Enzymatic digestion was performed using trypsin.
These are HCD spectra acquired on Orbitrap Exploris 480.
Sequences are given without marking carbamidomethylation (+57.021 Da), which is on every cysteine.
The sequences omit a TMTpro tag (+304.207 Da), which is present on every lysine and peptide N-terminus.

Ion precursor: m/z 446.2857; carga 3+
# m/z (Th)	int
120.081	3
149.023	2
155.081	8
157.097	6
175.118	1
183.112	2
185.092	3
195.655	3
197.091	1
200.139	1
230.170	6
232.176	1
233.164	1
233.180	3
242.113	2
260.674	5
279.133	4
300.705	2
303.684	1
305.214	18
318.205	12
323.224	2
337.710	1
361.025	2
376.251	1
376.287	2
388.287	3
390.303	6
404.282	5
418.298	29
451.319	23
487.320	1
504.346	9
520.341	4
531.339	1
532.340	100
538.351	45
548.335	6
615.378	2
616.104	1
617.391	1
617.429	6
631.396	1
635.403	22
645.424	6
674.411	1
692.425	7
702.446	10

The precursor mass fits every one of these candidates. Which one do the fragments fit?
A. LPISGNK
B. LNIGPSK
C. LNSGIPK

B: LNIGPSK.

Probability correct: 0.98
Labelled peaks:
m/z 532.340: b2
m/z 538.351: y2
m/z 418.298: b1
m/z 451.319: y1
m/z 635.403: y3
m/z 305.214: cleaved tag
m/z 318.205: y3^2
m/z 702.446: b4
m/z 504.346: a2
m/z 155.081: GP internal
m/z 692.425: y4
m/z 617.429: a3
m/z 645.424: b3
m/z 157.097: PS-CO internal
m/z 390.303: a1
m/z 260.674: y2-H2O^2
m/z 520.341: y2-H2O
m/z 185.092: PS internal
m/z 242.113: GPS internal
m/z 337.710: y4-H2O^2
m/z 617.391: y3-H2O
m/z 674.411: y4-H2O